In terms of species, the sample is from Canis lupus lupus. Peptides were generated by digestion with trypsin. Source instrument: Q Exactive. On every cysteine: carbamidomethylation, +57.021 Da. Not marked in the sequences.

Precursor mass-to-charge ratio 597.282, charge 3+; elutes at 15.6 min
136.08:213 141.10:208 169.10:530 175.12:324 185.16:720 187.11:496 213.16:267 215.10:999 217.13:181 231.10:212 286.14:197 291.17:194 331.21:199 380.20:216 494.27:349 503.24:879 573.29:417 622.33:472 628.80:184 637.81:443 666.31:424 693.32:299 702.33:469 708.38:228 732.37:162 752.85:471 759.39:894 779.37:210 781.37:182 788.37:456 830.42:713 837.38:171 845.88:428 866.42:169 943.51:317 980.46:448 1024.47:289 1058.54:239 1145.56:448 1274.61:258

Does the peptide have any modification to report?
Nope.

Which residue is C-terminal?
That is arginine (R).

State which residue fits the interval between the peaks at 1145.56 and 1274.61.
Observed difference: 129.05. Matching residue: glutamate (E). Residue mass: 129.04.

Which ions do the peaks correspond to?
175.12 = y1 +R; 331.21 = y3 +GV; 494.27 = y4 +Y; 622.33 = y5 +Q; 759.39 = y6 +H; 380.20 = y6^2; 830.42 = y7 +A; 943.51 = y8 +L; 1058.54 = y9 +D; 1145.56 = y10 +S; 573.29 = y10^2; 1274.61 = y11 +E; 637.81 = y11^2; 702.33 = y12^2 +E; 752.85 = y13^2 +T; 788.37 = y14^2 +A; 845.88 = y15^2 +D; 215.10 = b2 +VD; 286.14 = b3 +A; 628.80 = y11-18^2; 693.32 = y12-18^2; 779.37 = y14-18^2; 187.11 = a2; 231.10 = internal TE; 136.08 = Imm-Y

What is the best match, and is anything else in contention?
VDATEESDLAHQYGVR
Reliability: very high
Also possible: -

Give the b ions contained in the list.
b2 and b3.

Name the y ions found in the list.
y1, y3, y4, y5, y6, y7, y8, y9, y10, y11, y12, y13, y14 and y15.